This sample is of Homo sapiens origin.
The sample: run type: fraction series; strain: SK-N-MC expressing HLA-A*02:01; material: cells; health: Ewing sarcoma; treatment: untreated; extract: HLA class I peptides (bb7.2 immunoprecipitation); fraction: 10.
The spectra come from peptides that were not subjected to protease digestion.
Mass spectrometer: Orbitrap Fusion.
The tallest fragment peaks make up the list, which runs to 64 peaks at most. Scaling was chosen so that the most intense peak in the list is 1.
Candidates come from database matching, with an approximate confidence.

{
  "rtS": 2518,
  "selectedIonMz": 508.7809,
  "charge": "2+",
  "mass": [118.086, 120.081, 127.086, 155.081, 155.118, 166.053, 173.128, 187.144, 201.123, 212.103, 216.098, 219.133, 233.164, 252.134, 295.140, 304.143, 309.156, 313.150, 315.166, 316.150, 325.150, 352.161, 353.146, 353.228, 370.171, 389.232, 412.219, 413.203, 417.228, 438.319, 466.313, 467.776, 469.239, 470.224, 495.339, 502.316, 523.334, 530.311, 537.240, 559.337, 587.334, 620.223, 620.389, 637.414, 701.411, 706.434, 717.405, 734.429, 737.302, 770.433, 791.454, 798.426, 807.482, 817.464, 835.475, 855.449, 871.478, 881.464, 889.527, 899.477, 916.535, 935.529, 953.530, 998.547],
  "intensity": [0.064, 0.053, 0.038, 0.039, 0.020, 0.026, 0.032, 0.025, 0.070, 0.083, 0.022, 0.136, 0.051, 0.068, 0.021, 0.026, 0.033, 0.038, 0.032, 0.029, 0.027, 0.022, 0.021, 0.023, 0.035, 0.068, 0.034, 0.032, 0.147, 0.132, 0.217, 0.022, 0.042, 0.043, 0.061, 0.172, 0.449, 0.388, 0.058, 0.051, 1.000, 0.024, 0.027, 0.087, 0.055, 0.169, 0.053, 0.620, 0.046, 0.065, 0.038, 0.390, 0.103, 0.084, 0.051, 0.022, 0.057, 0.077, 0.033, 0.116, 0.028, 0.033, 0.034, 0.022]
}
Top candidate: RM[Oxidation]LLGPNTV 99%
Modifications: oxidation on M2; Elemental formula: C43H77N13O13S; Backbone bonds with an ion: 6 of 8; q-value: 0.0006; Protein: Cytochrome P450 26B1 (CYP26B1, Q9NR63); Species: Homo sapiens; Measured neutral mass: 1015.547 Da; Stretches of unproven order: R1-M2, P6-N7
Explained peaks: 118.086 -> y1 | 127.086 -> GP-28 internal | 155.081 -> GP internal | 201.123 -> y2-18 | 212.103 -> PN internal | 216.098 -> NT internal | 219.133 -> y2 | 295.140 -> PNT-18 internal | 304.143 -> b2 | 313.150 -> PNT internal | 315.166 -> y3-18 | 316.150 -> y3-17 | 353.228 -> b3-64 | 370.171 -> GPNT internal | 389.232 -> a3 | 412.219 -> y4-18 | 413.203 -> y4-17 | 417.228 -> b3 | 466.313 -> b4-64 | 469.239 -> y5-18 | 470.224 -> y5-17 | 502.316 -> a4 | 523.334 -> b5-64 | 530.311 -> b4 | 559.337 -> a5 | 587.334 -> b5 | 620.389 -> b6-64 | 734.429 -> b7-64 | 770.433 -> a7 | 798.426 -> b7 | 835.475 -> b8-64 | 871.478 -> a8 | 881.464 -> b8-18 | 899.477 -> b8